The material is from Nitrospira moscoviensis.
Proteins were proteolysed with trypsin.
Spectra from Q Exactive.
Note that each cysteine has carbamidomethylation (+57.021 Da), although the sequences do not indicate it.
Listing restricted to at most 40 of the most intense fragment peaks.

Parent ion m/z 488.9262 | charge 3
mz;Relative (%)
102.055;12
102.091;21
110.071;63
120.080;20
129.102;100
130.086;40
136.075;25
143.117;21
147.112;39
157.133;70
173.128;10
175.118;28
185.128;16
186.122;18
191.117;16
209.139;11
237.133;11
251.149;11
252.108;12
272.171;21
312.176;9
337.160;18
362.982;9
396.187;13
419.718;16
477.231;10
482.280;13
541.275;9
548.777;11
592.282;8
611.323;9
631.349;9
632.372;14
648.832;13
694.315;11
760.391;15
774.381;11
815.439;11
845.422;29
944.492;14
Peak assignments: 175.118: y1; 312.176: y2; 482.280: y4; 611.323: y5; 774.381: y6; 845.422: y7; 944.492: y8; 541.275: y9++; 185.128: b2; 157.133: a2; 337.160: int. AQH; 102.055: Imm-E; 110.071: Imm-H; 136.075: Imm-Y
Shortlist:
#1 AIAQHVAYEAVHR [0.99]
Mods: none
Elemental formula: C65H101N21O18
Calculated monoisotopic mass: 1463.7633 Da
Intensity explained: 40%
Backbone bonds with an ion: 9 of 12
Protein: 6-phosphofructokinase (NITMOv2_1057, A0A0K2G961)
Protein positions: 712-724
Organism: Nitrospira moscoviensis
Stretches of unproven order: A1-I2, A3-Q4, A10-V11